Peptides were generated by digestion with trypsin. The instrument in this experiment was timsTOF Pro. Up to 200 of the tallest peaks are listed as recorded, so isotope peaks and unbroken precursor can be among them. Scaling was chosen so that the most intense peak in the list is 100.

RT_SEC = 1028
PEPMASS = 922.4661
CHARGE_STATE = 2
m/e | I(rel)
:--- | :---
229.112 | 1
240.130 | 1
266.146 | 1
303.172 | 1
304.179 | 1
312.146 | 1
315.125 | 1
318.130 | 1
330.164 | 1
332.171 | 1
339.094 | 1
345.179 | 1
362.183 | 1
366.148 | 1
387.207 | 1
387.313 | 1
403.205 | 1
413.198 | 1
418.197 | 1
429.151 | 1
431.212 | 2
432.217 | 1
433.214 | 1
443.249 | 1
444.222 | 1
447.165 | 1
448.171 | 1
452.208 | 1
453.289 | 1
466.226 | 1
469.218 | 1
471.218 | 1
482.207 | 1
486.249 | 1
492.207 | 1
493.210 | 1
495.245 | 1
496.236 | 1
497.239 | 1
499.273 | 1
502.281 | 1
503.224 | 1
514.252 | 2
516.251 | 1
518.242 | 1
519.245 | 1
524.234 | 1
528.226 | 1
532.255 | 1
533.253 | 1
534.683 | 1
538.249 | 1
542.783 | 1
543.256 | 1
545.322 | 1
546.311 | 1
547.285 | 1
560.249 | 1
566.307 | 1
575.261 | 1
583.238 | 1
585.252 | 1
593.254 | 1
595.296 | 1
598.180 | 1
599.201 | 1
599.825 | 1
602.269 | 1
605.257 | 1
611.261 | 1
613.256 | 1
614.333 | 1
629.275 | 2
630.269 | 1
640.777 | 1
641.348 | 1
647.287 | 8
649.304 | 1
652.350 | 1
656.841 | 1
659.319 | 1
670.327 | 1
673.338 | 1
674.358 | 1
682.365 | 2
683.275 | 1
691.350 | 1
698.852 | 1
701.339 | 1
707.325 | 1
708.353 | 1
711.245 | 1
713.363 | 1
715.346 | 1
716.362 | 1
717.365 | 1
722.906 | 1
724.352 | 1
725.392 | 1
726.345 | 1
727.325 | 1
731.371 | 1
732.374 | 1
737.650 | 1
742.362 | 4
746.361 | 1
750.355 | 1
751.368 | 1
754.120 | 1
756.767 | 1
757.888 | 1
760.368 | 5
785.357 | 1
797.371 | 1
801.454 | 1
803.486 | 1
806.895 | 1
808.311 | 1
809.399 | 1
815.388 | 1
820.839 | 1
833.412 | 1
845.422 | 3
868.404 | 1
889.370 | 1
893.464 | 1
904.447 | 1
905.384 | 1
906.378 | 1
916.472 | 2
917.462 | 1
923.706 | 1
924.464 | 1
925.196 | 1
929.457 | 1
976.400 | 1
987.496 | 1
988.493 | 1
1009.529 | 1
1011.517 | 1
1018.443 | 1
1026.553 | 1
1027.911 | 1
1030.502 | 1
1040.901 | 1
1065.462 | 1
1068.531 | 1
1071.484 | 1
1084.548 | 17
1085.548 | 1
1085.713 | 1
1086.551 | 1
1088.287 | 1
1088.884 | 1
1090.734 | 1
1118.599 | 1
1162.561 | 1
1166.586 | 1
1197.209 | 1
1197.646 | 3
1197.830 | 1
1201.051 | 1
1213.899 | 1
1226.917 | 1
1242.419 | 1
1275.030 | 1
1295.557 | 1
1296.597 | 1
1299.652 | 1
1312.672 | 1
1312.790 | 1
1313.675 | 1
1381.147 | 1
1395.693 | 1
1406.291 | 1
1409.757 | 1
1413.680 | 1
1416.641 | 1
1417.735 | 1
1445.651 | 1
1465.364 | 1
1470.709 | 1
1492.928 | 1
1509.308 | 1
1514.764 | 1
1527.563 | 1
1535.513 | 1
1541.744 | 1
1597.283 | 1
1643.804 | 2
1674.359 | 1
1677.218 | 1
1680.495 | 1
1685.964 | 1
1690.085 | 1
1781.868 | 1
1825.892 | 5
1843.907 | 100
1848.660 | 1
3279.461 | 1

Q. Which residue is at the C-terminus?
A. R, that is, arginine.

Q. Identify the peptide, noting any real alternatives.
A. SLETTDLPAAYHIEQR, probable

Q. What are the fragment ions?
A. 303.172 = y2; 318.130 = internal-TTD; 330.164 = b3; 413.198 = b4-H2O; 431.212 = b4; 432.217 = b4 M+1; 514.252 = b5-H2O; 532.255 = b5; 542.783 = y9++; 543.256 = internal-YHIE; 629.275 = b6-H2O; 647.287 = b6; 656.841 = y11++; 682.365 = y5; 698.852 = y12-NH3++; 732.374 = a7; 742.362 = b7-H2O; 757.888 = y13++; 760.368 = b7; 845.422 = y6; 916.472 = y7; 987.496 = y8; 988.493 = y8 M+1; 1084.548 = y9; 1085.548 = y9 M+1; 1086.551 = y9 M+2; 1162.561 = b11; 1197.646 = y10; 1312.672 = y11; 1313.675 = y11 M+1; 1395.693 = y12-H2O; 1514.764 = y13; 1541.744 = b14; 1643.804 = y14; 1843.907 = parent

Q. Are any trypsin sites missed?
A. Count: 0.

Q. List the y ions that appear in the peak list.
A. y2, y5, y6, y7, y8, y9, y10, y11, y13 and y14.

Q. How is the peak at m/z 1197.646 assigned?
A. That peak, m/z 1197.646, is y10: the last 10 residues (LPAAYHIEQR), charge 1+.